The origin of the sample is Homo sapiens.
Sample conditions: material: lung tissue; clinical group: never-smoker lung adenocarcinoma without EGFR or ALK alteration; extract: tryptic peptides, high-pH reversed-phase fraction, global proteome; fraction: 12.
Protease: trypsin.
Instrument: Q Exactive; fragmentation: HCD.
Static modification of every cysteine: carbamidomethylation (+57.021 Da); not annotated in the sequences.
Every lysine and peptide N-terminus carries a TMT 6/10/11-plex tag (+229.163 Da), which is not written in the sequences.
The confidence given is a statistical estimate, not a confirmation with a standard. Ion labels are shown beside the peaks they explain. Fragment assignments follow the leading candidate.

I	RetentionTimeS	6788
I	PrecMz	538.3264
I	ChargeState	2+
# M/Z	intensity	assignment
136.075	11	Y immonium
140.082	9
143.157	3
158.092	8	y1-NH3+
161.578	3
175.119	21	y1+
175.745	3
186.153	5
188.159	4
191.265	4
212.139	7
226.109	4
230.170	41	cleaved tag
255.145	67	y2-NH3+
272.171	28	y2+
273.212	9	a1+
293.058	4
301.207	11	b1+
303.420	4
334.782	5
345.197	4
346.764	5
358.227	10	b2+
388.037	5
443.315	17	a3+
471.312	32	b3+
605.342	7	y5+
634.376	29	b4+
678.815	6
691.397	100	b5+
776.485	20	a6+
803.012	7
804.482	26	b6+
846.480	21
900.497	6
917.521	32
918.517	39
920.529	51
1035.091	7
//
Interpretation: AGLYGLPR
Probability: 99%
Mods: only the fixed ones
Calculated monoisotopic mass: 1074.6389 Da
Precursor error: -0.6 ppm
Backbone bonds with an ion: 7 of 7
Source protein: Fatty acid synthase (FASN, P49327)
Location: 42-49
Observed mass: 1074.638 Da
Order taken from the database: none